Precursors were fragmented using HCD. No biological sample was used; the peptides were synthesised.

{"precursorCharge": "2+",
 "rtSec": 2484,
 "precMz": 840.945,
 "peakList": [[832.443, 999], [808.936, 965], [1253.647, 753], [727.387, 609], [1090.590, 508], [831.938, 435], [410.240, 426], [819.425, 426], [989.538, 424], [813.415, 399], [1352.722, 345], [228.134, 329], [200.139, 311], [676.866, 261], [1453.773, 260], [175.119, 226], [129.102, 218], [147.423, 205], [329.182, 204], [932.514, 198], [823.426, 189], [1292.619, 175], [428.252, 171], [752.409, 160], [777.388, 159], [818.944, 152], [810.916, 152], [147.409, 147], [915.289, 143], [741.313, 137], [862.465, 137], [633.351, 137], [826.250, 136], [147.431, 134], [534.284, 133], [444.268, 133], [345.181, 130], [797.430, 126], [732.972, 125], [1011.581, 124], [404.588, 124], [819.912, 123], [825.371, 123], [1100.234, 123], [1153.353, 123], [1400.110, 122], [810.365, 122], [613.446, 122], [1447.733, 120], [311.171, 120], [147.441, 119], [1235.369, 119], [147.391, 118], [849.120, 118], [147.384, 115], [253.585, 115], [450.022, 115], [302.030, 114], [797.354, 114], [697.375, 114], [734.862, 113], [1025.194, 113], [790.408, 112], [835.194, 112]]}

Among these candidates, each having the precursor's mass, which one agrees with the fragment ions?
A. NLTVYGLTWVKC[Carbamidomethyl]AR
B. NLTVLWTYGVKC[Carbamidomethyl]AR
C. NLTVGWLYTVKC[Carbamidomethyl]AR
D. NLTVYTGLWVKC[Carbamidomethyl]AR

NLTVYTGLWVKC[Carbamidomethyl]AR, candidate D. Matched b and y fragment ions: 14 for A, 11 for B, 11 for C and 16 for D.

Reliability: 99%
Assigned peaks: y1 175.119 | y4 534.284 | y5 633.351 | y6 819.425 | y7 932.514 | y8 989.538 | y9 1090.590 | y10 1253.647 | y11 1352.722 | y11^2 676.866 | y12 1453.773 | y12^2 727.387 | b2 228.134 | b3 329.182 | b4 428.252 | b8 862.465 | b3-H2O 311.171 | b4-H2O 410.240 | a2 200.139 | p-H2O^2 831.938 | p-NH3^2 832.443